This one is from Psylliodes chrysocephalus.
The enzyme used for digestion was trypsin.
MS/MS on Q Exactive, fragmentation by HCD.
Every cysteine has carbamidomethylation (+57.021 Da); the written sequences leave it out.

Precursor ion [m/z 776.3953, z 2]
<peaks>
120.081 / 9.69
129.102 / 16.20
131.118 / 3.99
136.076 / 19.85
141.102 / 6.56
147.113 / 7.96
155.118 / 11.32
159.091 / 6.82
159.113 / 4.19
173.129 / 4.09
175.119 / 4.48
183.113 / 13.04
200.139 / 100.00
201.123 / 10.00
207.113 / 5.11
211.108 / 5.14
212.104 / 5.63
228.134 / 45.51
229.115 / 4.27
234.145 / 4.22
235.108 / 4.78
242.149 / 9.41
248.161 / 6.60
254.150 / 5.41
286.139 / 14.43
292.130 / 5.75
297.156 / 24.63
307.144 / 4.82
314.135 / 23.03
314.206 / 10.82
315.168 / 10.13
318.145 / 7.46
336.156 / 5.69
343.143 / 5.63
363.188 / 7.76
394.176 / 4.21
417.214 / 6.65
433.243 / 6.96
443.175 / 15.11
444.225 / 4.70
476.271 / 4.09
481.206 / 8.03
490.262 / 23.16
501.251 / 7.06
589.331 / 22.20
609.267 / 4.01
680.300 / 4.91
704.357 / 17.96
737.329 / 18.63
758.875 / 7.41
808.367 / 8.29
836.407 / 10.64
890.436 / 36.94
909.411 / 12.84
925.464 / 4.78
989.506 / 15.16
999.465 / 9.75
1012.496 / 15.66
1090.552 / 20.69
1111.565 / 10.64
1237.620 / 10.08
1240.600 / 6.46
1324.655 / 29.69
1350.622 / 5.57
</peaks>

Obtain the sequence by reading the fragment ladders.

Since the precursor at m/z 776.3953 has charge 2+, its neutral mass is 1550.776 Da.

y series, C-terminal residue first, counted from water plus a proton (19.018):
y1 147.113: +128.095 = K
y2 248.161: +101.048 = T
y4 433.243: +185.082 = a gap consistent with A + N, or G + Q
y5 490.262: +57.019 = G
y6 589.331: +99.069 = V
y7 704.357: +115.026 = D
y8 890.436: +186.079 = W
y9 989.506: +99.070 = V
y10 1090.552: +101.046 = T
y11 1237.620: +147.068 = F
y12 1324.655: +87.035 = S
How far from the last y ion to MH+? 227.13 = a gap consistent with A + R, or L/I + N, or Q + V

b series from the N-terminal end, starting value H+ (1.007):
b2 228.134: +227.127 = a gap consistent with A + R, or L/I + N, or Q + V
b3 315.168: +87.034 = S

So far the sequence reads [227.127 Da]SFTVWDVG[185.082 Da]TK, with masses in place of the unread parts.

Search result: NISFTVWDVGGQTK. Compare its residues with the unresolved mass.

227.127: NI, 227.127 by calculation
185.082: GQ, 185.080 by calculation
Whole peptide: calculated 1550.773 Da, measured 1550.776.

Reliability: 99%
Fragment matches:
  200.14 a2
  228.13 b2
  890.44 y8
  1324.66 y12
  297.16 b3-H2O
  490.26 y5
  589.33 y6
  1090.55 y10
  704.36 y7
  129.10 y1-H2O
  989.51 y9
  183.11 internal IS-H2O
  315.17 b3
  1237.62 y11
  201.12 internal IS
  120.08 immonium F
  147.11 y1
  318.15 internal SFT-H2O
  433.24 y4
  159.09 immonium W
  248.16 y2
  336.16 internal SFT
  211.11 b2-NH3
  207.11 internal SF-CO
  235.11 internal SF
  444.23 b4-H2O
  173.13 internal IS-CO
Probable second peptide in the scan: ALWDHNVYLEGTLLKPNMVTAGAQSSCK (4+), giving y2 307.14, y3 394.18, y4 481.21, y5 609.27, y6 680.30, y7 737.33, y8 808.37, b7 836.41, y9 909.41, b8 999.47, y13 1350.62